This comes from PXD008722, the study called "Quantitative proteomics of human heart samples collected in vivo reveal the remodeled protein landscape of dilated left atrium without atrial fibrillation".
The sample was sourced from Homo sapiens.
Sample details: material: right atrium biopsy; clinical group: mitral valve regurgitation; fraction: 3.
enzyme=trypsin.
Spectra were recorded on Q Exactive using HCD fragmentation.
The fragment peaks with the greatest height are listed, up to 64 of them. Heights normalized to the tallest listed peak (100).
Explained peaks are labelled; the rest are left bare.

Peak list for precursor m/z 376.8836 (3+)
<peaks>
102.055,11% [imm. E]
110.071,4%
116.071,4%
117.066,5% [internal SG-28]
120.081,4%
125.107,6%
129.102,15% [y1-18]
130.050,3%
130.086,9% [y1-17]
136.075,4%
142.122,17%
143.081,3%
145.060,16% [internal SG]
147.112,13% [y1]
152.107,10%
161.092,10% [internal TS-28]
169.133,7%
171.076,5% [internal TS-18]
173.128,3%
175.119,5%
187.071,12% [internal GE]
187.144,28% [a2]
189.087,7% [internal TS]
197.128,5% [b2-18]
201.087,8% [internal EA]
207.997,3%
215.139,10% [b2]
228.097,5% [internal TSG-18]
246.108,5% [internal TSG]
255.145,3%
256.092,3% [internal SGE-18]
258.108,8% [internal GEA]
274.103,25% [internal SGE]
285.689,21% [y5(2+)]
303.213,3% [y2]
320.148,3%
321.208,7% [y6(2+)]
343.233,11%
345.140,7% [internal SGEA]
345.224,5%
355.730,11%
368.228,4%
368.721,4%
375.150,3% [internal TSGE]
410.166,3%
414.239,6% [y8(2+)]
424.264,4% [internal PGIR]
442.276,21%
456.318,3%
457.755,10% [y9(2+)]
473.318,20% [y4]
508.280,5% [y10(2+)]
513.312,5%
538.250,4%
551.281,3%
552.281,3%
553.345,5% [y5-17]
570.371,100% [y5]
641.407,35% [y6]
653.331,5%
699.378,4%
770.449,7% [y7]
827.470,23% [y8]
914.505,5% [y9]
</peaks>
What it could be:
- LTSGEAPGIRK, probability 99%
Modifications: none; Molecular formula: C48H85N15O16; Calculated monoisotopic mass: 1127.6299 Da; Matched intensity: 74%; Backbone bonds with an ion: 9 of 10; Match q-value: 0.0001; Protein match: Titin (TTN, Q8WZ42); Organism: Homo sapiens; Neutral mass: 1127.629 Da; Order taken from the database: G8-I9